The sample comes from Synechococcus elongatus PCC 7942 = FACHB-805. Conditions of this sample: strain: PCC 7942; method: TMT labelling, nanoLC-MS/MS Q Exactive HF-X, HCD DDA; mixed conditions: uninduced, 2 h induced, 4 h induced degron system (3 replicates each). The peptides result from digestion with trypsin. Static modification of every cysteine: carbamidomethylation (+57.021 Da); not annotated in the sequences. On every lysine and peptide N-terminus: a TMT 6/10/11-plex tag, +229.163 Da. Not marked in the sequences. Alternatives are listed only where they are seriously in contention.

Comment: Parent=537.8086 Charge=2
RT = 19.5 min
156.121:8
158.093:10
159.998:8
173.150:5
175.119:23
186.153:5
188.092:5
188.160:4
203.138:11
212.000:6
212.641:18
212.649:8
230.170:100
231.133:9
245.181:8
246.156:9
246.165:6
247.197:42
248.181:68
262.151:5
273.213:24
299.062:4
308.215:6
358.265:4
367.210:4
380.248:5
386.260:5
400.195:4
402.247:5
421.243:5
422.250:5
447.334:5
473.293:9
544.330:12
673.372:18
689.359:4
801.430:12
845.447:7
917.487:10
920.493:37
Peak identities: 175.119 y1, 402.247 y3, 689.359 y6, 386.260 b2, 473.293 b3, 544.330 b4, 673.372 b5, 801.430 b6, 158.093 y1-NH3, 358.265 a2, 230.170 intact tag
Best hit: GVSAEQVR (0.99)
Elemental formula: C42[13C]4H80N13[15N]O15 | Calculated mass: 1073.6032 Da | Error: -0.5 ppm | Share of listed intensity explained: 37% | Backbone bonds with an ion: 6 of 7 | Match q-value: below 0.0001 | Source protein: Uracil phosphoribosyltransferase (upp, Q31MH4) | Location: 157-164